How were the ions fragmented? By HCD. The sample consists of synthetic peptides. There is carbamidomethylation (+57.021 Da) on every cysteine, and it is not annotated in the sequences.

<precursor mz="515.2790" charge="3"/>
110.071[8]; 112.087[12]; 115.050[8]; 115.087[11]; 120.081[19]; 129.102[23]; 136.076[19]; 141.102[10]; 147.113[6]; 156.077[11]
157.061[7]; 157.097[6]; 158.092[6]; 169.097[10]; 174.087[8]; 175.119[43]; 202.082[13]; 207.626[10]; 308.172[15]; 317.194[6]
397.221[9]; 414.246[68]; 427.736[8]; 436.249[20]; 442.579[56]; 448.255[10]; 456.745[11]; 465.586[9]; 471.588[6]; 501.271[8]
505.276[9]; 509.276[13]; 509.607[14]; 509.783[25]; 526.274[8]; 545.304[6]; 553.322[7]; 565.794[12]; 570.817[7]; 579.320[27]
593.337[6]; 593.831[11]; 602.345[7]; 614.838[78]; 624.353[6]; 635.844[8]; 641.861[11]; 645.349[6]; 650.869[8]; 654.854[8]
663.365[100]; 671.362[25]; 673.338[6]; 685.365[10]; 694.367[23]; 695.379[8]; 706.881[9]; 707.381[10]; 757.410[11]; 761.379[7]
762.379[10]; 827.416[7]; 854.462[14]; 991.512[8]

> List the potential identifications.
GGSPARFPGFRPAAR [0.99]

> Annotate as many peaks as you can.
* 112.09 = immonium R-NH3
* 115.05 = b(2)
* 120.08 = immonium F
* 141.10 = PA-CO internal
* 158.09 = y(1)-NH3
* 169.10 = PA internal
* 174.09 = a(3)
* 175.12 = y(1)
* 202.08 = b(3)
* 207.63 = y(4)(2+)
* 317.19 = y(3)
* 397.22 = y(4)-NH3
* 414.25 = y(4)
* 427.74 = y(8)-NH3(2+)
* 436.25 = y(8)(2+)
* 448.26 = y(12)(3+)
* 501.27 = y(9)-NH3(2+)
* 509.28 = precursor-H2O(3+)
* 509.61 = precursor-NH3(3+)
* 509.78 = y(9)(2+)
* 526.27 = b(6)
* 553.32 = y(5)-NH3
* 565.79 = b(11)(2+)
* 579.32 = y(10)-NH3(2+)
* 614.84 = y(11)-NH3(2+)
* 645.35 = a(7)
* 663.37 = y(12)-NH3(2+)
* 673.34 = b(7)
* 685.37 = b(14)(2+)
* 706.88 = y(13)-NH3(2+)
* 707.38 = y(13)-NH3(2+) iso1
* 757.41 = y(7)-NH3
* 827.42 = b(9)
* 854.46 = y(8)-NH3